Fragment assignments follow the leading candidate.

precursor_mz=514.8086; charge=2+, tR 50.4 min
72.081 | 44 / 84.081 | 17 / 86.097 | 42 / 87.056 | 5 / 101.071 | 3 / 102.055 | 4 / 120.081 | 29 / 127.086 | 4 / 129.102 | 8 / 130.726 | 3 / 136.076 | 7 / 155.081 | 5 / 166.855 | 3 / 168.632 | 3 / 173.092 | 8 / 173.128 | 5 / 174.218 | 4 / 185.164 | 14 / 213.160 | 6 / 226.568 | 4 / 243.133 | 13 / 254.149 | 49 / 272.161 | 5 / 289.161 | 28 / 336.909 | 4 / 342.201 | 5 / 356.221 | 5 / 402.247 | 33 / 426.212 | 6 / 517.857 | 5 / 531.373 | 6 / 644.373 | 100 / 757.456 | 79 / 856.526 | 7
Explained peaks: -
Interpretation: unassigned
Neutral mass: 1027.603 Da

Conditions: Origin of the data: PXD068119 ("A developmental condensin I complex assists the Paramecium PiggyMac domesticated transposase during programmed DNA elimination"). The sample was obtained from Paramecium tetraurelia. The protease here was trypsin. MS instrument: timsTOF Pro 2.